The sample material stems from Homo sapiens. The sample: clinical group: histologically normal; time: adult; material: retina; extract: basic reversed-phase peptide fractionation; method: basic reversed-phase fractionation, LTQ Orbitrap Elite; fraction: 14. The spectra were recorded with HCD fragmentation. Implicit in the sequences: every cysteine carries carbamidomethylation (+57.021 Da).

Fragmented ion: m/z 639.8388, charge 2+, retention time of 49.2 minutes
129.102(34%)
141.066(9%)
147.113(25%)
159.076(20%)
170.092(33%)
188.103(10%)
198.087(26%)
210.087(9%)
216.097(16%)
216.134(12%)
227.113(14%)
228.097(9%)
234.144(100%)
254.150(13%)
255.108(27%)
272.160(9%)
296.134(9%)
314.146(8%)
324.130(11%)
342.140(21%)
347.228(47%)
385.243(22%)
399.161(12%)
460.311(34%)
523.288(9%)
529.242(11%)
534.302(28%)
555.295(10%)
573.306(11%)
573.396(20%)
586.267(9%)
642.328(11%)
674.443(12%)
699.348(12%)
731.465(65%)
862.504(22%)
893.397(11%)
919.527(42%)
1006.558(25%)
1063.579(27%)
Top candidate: GGTGSGMGTLLLSK 0.50; or GGTGSGMGTLLISK 0.50
I/L variants: identical fragment masses.
Assigned peaks (best match):
- y1-H2O+, 129.102
- GT-H2O internal, 141.066
- y1+, 147.113
- GT internal, 159.076
- a3+, 188.103
- b3-H2O+, 198.087
- b3+, 216.097
- y2-H2O+, 216.134
- y2+, 234.144
- GTL-H2O internal, 254.150
- b4-H2O+, 255.108
- GTL internal, 272.160
- b5-H2O+, 342.140
- y3+, 347.228
- GTLL internal, 385.243
- b6-H2O+, 399.161
- y4+, 460.311
- y11-H2O++, 523.288
- y5+, 573.396
- y6+, 674.443
- y7+, 731.465
- y8+, 862.504
- y9+, 919.527
- y10+, 1006.558
- y11+, 1063.579